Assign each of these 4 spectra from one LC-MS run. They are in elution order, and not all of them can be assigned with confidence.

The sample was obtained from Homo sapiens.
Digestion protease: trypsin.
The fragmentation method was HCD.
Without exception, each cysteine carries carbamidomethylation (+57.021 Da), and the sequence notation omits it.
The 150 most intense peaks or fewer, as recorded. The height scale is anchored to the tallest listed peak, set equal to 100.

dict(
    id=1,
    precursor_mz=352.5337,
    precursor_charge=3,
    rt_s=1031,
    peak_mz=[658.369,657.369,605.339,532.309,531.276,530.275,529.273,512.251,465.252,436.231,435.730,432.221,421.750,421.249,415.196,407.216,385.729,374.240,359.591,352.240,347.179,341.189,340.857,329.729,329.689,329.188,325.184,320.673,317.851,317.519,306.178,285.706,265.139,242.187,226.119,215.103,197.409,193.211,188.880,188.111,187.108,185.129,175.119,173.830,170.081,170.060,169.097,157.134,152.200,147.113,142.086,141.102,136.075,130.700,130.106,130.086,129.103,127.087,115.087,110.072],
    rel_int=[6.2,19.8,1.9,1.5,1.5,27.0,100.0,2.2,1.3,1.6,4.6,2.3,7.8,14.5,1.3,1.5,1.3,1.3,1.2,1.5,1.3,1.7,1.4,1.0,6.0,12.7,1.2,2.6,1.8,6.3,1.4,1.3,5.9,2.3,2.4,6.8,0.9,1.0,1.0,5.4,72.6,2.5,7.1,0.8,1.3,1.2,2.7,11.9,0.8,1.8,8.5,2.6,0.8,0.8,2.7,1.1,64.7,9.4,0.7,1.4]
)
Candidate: DVALKPQER (almost certain)
Fragment assignments: y4 at 529.273, a2 at 187.108, y4 iso1 at 530.275, y5 at 657.369, y7++ at 421.249, y5++ at 329.188, int(AL-CO) at 157.134, y7++ iso1 at 421.750, y1 at 175.119, b2 at 215.103, y5 iso1 at 658.369, y5++ iso1 at 329.689, y4++ at 265.139, a2 iso1 at 188.111, y5-NH3++ at 320.673, int(AL) at 185.129, int(PQ) at 226.119, int(LK) at 242.187, y3 at 432.221, y4-NH3 at 512.251, y4 iso2 at 531.276, y6++ at 385.729, y3-NH3 at 415.196

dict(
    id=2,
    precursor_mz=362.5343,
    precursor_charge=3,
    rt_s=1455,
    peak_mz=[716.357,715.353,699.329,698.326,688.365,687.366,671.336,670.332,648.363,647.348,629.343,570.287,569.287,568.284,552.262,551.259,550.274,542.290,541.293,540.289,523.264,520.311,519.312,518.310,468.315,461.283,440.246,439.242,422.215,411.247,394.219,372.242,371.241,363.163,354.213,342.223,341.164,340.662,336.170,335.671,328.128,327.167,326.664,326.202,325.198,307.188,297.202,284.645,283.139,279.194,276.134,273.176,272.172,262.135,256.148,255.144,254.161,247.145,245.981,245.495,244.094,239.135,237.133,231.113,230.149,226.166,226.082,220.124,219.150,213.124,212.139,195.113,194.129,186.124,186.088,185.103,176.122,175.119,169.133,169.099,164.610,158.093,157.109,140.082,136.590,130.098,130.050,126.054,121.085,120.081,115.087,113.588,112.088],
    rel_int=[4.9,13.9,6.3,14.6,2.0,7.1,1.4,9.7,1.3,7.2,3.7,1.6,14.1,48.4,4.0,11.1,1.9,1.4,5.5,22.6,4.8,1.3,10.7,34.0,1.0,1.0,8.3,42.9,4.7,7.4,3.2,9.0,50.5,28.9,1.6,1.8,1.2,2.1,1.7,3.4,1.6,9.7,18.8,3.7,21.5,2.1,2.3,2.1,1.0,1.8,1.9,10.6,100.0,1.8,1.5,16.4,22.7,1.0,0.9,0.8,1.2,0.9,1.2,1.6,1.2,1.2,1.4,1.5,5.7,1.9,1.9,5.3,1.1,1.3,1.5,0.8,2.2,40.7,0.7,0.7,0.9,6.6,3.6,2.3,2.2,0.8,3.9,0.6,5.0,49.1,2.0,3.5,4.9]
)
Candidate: RPANQ[Deamidated]FVPR (almost certain)
Fragment assignments: y2 at 272.172, y3 at 371.241, imm. F at 120.081, b5 at 568.284, b4 at 439.242, y1 at 175.119, y4 at 518.310, b2 at 254.161, a5 at 540.289, b3 at 325.198, y2-NH3 at 255.144, b6-NH3 at 698.326, b5 iso1 at 569.287, b6 at 715.353, b5-NH3 at 551.259, y4 iso1 at 519.312, y2 iso1 at 273.176, y3 iso1 at 372.242, b4 iso1 at 440.246, a4 at 411.247, y5 at 647.348, y1-NH3 at 158.093, b6-NH3 iso1 at 699.329, int(FV-CO) at 219.150, a5 iso1 at 541.293, imm. F iso1 at 121.085, imm. R-NH3 at 112.088, b6 iso1 at 716.357, b4-NH3 at 422.215, b5-NH3 iso1 at 552.262, b3 iso1 at 326.202, y1-H2O at 157.109, a3 at 297.202, y2++ at 136.590, y1 iso1 at 176.122, b3-H2O at 307.188, b5++ at 284.645, b5-H2O at 550.274, b5-NH3++ at 276.134, y3-NH3 at 354.213, b5 iso2 at 570.287, int(AN) at 186.088, b4++ at 220.124, y2-NH3 iso1 at 256.148, y3++ at 186.124, y4 iso2 at 520.311, b2-NH3 at 237.133, a2 at 226.166, int(NQ[Deamidated]) at 244.094, int(PAN) at 283.139, int(FV) at 247.145, int(PA) at 169.099

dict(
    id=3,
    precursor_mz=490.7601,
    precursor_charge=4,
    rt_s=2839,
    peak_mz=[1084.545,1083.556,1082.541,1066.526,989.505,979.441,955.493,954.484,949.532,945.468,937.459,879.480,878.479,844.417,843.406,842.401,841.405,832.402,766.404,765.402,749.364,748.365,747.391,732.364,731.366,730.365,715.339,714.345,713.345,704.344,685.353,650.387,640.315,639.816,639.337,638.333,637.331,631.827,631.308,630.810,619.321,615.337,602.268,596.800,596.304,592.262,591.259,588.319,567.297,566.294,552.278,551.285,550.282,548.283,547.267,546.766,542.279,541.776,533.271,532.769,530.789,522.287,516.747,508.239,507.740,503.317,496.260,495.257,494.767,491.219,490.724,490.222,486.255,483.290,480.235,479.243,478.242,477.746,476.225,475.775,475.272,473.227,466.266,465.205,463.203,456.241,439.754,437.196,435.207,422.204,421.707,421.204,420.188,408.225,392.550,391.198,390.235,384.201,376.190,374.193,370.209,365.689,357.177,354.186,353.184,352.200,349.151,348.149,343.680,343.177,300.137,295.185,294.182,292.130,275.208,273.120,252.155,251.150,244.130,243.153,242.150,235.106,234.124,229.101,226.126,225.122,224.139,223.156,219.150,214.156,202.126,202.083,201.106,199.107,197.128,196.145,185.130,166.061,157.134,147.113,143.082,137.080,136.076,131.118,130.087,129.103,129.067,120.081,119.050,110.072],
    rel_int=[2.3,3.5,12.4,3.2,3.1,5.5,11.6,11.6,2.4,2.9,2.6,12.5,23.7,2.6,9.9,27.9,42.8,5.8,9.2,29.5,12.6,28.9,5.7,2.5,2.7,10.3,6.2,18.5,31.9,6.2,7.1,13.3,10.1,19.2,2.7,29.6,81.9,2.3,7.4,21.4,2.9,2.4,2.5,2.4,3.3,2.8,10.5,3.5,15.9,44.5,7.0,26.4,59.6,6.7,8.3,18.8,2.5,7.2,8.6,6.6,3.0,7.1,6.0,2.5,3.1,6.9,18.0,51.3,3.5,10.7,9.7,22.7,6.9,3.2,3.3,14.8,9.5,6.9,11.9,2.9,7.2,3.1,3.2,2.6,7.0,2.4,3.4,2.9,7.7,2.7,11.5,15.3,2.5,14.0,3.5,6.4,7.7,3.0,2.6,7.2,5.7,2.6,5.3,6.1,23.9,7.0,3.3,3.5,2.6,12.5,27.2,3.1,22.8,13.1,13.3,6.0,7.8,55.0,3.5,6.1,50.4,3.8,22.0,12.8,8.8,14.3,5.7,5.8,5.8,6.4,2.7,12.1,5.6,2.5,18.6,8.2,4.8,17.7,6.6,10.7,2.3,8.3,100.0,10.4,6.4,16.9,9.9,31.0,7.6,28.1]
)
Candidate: IHPMAYQLQLQAASNFK (almost certain)
Fragment assignments: imm. Y at 136.076, y6 at 637.331, b5 at 550.282, b2 at 251.150, y4 at 495.257, int(QL) at 242.150, y5 at 566.294, b7 at 841.405, b6 at 713.345, imm. F at 120.081, y6 iso1 at 638.333, y7-NH3 at 748.365, imm. H at 110.072, b7 iso1 at 842.401, int(PMA) at 300.137, b5 iso1 at 551.285, y8 at 878.479, y2 at 294.182, b6 iso1 at 714.345, y4 iso1 at 496.260, y1-H2O at 129.103, y5 iso1 at 567.297, b7++ at 421.204, b4 at 479.243, y3 at 408.225, int(YQ) at 292.130, int(PM) at 229.101, y7-NH3 iso1 at 749.364, y8 iso1 at 879.480, b9 at 1082.541, int(SN) at 202.083, b8 at 954.484, b8 iso1 at 955.493, b7++ iso1 at 421.707, y1 at 147.113, int(PMAYQ) at 591.259, b7 iso2 at 843.406, int(YQLQ) at 533.271, imm. Y iso1 at 137.080, b2 iso1 at 252.155, y7-H2O++ at 374.193, b9++ at 541.776, a6 at 685.353, a5 at 522.287, int(PMAY) at 463.203, b8++ at 477.746, prec-H2O++++ at 486.255, y5-H2O at 548.283, b9-H2O++ at 532.769, y1-NH3 at 130.087, int(QL-CO) at 214.156, y3-NH3 at 391.198, int(PMAYQL) at 704.344, int(QL) iso1 at 243.153, int(ASN) at 273.120, a2 at 223.156, int(QLQ) at 370.209, int(PM-CO) at 201.106, b6++ at 357.177, int(AY) at 235.106, y9-H2O++ at 494.767, int(SNF) at 349.151, int(QLQL) at 483.290, y2 iso1 at 295.185, y9-NH3 at 989.505, y6-H2O at 619.321, int(HPMA) at 437.196, int(PMAYQ) iso1 at 592.262, y6 iso2 at 639.337, b8-NH3 at 937.459, b7 iso3 at 844.417, b9++ iso1 at 542.279, int(ASNF) at 420.188, y11-H2O++ at 615.337, int(AA) at 143.082

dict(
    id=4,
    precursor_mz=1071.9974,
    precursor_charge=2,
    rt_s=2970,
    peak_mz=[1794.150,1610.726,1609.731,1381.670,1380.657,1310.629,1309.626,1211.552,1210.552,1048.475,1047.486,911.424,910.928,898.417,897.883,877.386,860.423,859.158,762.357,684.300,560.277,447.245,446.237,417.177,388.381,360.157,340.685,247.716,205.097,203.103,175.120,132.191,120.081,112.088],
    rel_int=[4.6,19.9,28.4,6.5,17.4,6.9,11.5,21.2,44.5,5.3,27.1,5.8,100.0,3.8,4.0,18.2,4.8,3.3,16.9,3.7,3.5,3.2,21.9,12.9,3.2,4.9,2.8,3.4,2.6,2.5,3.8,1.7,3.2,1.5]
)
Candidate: ETFGVNN[Deamidated]AVYGIDAMNPSSR (more likely than not) or ETFGVN[Deamidated]NAVYGIDAMNPSSR (less likely)
Fragment assignments (first sequence): y11 at 1210.552, y15 at 1609.731, y10 at 1047.486, y4 at 446.237, y11 iso1 at 1211.552, y15 iso1 at 1610.726, y8 at 877.386, y13 at 1380.657, y7 at 762.357, b4-H2O at 417.177, y12 at 1309.626, y12 iso1 at 1310.629, y13 iso1 at 1381.670, b3-H2O at 360.157, y1 at 175.120, y5 at 560.277, imm. F at 120.081, y4 iso1 at 447.245, int(FG) at 205.097, a2 at 203.103, imm. R-NH3 at 112.088